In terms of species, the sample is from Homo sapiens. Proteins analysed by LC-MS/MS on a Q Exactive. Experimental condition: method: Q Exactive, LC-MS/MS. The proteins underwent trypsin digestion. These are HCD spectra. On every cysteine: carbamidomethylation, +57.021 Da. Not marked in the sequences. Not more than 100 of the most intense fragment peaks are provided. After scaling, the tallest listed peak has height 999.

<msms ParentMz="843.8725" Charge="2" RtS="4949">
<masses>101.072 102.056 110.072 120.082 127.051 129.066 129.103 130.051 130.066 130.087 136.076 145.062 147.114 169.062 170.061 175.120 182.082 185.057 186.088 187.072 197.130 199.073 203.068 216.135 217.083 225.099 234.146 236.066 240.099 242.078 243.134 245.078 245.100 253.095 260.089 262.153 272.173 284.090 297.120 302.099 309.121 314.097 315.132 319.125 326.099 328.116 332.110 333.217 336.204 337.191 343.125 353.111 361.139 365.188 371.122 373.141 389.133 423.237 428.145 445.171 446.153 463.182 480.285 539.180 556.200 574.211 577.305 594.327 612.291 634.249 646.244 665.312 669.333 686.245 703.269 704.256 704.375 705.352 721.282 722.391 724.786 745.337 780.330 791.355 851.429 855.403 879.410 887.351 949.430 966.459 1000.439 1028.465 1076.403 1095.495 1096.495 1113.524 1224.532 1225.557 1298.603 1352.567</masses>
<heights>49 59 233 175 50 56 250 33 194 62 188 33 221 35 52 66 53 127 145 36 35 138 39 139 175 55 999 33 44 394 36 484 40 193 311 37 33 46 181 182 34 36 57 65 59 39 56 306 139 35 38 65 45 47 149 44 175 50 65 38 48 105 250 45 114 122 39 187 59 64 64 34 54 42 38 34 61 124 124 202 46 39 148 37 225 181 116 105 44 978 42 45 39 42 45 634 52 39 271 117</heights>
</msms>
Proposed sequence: GSDEGQFN[+0.9840]EQNFVSK
P(correct): 0.99
Mods: deamidation on N8
Molecular formula: C71H103N19O29
Calculated mass: 1685.7169 Da
Precursor mass error: +8.0 ppm
Share of listed intensity explained: 71%
From protein: 3-oxoacyl-[acyl-carrier-protein] synthase, mitochondrial (OXSM, Q9NWU1)
Species: Homo sapiens
Measured neutral mass: 1685.730 Da
Peak assignments: y2 (234.15); y8 (966.46); y9 (1113.52); internal DE (245.08); b3-H2O (242.08); b3 (260.09); y3 (333.22); y11 (1298.60); y1-H2O (129.10); y4 (480.29); y7 (851.43); y1 (147.11); y6 (722.39); y5 (594.33); internal DEG (302.10); internal EGQ-H2O (297.12); b4 (389.13); imm(F) (120.08); internal DE-CO (217.08); b4-H2O (371.12); internal GQ (186.09); y2-H2O (216.14); internal SD-H2O (185.06); b7 (721.28); y6-NH3 (705.35); b6 (574.21); b6-H2O (556.20); b5-H2O (428.15); y1-NH3 (130.09); y6-H2O (704.38); y10-H2O++ (612.29); imm(E) (102.06); internal EGQ (315.13); internal SDE (332.11); b2-H2O (127.05); imm(Q) (101.07); b5 (446.15); internal DEG-H2O (284.09); y9-NH3 (1096.50); a4 (361.14); y8-NH3 (949.43); internal SD (203.07); y5-NH3 (577.31); b7-H2O (703.27); internal EG (187.07); internal SDE-H2O (314.10); internal EG-H2O (169.06); b7-NH3 (704.26); b2 (145.06)